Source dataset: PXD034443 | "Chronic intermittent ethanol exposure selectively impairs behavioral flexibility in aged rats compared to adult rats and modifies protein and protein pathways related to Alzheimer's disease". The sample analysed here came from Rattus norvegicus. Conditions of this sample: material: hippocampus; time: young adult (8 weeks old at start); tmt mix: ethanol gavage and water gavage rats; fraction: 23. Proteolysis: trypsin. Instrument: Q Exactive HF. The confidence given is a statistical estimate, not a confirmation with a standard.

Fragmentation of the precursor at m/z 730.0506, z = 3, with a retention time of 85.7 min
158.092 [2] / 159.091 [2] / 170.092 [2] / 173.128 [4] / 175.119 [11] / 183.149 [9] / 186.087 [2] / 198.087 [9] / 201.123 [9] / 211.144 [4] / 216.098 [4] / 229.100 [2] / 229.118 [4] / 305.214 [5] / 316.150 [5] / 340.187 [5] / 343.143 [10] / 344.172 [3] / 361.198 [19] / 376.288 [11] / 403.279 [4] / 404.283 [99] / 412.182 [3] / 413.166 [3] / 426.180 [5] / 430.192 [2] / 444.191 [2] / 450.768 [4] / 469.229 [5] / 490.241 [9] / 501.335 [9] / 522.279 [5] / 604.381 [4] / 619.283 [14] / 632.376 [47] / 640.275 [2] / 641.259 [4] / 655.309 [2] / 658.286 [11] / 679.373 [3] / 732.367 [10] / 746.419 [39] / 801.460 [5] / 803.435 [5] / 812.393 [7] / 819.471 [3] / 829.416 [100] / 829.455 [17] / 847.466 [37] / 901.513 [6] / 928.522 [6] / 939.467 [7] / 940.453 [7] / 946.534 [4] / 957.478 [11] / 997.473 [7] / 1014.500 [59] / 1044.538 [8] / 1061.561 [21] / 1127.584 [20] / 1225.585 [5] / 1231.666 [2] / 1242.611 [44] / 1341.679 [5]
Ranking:
* [TMTpro]-VPMNTVDLGQPIEEWR (confident)
Explained intensity: 94%; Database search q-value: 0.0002; Protein match: Synaptotagmin-2 (Syt2, P29101); Residues: 246-261; Organism: Rattus norvegicus; Neutral mass: 2187.130 Da
Fragment assignments:
y1-NH3+: 158.09
immonium W: 159.09
int. TV-CO: 173.13
y1+: 175.12
int. PI-CO: 183.15
int. GQ: 186.09
int. NT-H2O: 198.09
int. TV: 201.12
int. PI: 211.14
int. NT: 216.10
int. PM: 229.10
int. DL: 229.12
cleaved tag: 305.21
int. TVD: 316.15
int. PIE: 340.19
int. PMN: 343.14
y2-NH3+: 344.17
y2+: 361.20
a1+: 376.29
b1+: 404.28
int. NTVD: 430.19
int. PMNT: 444.19
int. PIEE: 469.23
y3+: 490.24
b2+: 501.34
a3+: 604.38
y4+: 619.28
b3+: 632.38
int. PIEEW: 655.31
int. PMNTVD: 658.29
y5+: 732.37
b4+: 746.42
y6-NH3+: 812.39
a5+: 819.47
y6+: 829.42
b5-H2O+: 829.46
b5+: 847.47
b6-H2O+: 928.52
y7-H2O+: 939.47
y7-NH3+: 940.45
b6+: 946.53
y7+: 957.48
y8-NH3+: 997.47
y8+: 1014.50
b7-NH3+: 1044.54
b7+: 1061.56
y9+: 1127.58
y10-NH3+: 1225.59
b9+: 1231.67
y10+: 1242.61
y11+: 1341.68